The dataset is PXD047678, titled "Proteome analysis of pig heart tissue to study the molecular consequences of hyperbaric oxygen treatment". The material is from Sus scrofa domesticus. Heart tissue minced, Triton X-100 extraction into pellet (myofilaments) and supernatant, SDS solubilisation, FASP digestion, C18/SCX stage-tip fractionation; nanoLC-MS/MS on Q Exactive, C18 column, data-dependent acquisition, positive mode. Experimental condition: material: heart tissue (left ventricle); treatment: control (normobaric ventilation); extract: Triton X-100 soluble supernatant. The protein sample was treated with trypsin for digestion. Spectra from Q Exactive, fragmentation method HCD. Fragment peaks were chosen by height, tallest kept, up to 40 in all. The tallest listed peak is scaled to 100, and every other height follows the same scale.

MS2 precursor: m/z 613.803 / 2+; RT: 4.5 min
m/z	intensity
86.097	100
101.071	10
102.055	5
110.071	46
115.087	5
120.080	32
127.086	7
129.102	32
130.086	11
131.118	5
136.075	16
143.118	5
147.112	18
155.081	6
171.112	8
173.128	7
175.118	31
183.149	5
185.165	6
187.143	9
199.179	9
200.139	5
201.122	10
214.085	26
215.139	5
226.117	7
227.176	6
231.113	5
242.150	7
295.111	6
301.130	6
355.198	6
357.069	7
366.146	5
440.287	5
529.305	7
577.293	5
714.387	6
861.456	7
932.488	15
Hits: {"FM(ox)AFANPLSGR": "almost certain"}
Calculated mass: 1225.5914 Da
Bond coverage: 5 of 10
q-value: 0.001
Observed mass: 1225.591 Da
Order not shown by the fragments: F1-M2, A5-N6, P7-G10
Fragment assignments:
86.097 Imm-L/I
120.080 Imm-F
173.128 LS-CO internal
175.118 y1
201.122 LS internal
231.113 b2-CH4SO
295.111 b2
355.198 PLSG internal
366.146 b3
529.305 y5
714.387 y7
861.456 y8
932.488 y9